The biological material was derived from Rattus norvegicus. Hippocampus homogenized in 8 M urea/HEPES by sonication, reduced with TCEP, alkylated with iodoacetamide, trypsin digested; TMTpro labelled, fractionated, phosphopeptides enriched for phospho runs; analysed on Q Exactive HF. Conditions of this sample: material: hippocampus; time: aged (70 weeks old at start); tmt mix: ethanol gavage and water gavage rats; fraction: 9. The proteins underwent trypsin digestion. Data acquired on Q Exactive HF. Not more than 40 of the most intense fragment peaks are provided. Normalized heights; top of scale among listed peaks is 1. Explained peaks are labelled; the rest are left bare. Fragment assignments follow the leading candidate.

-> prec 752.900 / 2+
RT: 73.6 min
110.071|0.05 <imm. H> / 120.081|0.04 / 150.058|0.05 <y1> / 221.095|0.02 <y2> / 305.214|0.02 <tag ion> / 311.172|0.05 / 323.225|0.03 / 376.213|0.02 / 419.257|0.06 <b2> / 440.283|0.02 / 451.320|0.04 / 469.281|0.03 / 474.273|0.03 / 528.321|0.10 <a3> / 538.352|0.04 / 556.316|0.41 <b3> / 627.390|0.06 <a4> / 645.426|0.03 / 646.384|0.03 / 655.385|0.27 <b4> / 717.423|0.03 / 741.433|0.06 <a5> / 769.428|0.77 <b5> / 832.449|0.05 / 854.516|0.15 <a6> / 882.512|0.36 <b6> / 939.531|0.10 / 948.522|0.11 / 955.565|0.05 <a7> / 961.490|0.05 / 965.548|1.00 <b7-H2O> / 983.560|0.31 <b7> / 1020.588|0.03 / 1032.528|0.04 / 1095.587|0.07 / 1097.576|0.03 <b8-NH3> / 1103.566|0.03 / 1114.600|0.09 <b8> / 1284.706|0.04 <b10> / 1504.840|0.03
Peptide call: (+304.21)-GGHVNLTMLGAM
Conf.: 0.99
Other candidates: n/a
Mods: a TMTpro tag on the N-terminus; Molecular formula: C58[13C]7H110N16[15N]2O18S2; Bond coverage: 9 of 11; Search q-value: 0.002; Protein: Succinyl-CoA:3-ketoacid coenzyme A transferase 1, mitochondrial (Oxct1, B2GV06); Species: Rattus norvegicus; Measured neutral mass: 1503.785 Da; Peptide ends: one end was not made by the enzyme; Order taken from the database: G1-G2, L9-G10